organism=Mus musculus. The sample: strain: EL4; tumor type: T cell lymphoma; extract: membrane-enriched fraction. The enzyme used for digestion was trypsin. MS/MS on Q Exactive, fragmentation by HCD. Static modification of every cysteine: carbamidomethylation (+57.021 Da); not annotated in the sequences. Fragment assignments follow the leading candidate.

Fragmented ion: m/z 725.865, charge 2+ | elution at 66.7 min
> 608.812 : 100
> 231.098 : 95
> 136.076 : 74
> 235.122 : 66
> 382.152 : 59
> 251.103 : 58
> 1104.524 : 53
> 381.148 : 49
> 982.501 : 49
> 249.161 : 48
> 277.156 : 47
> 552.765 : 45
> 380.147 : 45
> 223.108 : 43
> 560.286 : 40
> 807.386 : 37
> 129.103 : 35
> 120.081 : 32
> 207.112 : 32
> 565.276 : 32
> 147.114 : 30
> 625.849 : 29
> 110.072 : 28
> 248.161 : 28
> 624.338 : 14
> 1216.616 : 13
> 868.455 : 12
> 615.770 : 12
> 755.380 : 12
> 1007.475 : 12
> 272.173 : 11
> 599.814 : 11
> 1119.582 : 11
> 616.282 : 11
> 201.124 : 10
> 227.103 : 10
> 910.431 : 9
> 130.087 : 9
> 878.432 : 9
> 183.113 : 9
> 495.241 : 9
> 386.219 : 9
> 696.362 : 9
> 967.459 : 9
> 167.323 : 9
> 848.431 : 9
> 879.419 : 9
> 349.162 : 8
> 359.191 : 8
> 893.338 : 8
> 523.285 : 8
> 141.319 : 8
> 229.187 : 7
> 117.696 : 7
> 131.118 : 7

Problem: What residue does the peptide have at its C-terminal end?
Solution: K, that is, lysine.

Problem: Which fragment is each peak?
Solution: y1 = 147.114; y2 = 248.161; y4 = 523.285; y5 = 624.338; y6 = 755.380; y7 = 868.455; y8 = 982.501; y9 = 1119.582; y9++ = 560.286; y10 = 1216.616; y10++ = 608.812; y1-H2O = 129.103; y1-NH3 = 130.087; y3-NH3 = 359.191; y10-H2O++ = 599.814; b8-H2O = 910.431; a2 = 207.112; int. PHN = 349.162; immonium H = 110.072; immonium F = 120.081; immonium Y = 136.076

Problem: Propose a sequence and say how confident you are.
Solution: AYPHNLMTFQTK
Match probability: 99%
Could also be: nothing close

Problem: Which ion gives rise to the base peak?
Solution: Ion y10++ is the peak at m/z 608.812: the last 10 residues (PHNLMTFQTK), charge 2+.

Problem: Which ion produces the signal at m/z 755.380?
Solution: m/z 755.380 is labelled y6, which refers to the last 6 residues (MTFQTK), charge 1+.

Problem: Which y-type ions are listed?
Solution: y1, y2, y4, y5, y6, y7, y8, y9 and y10.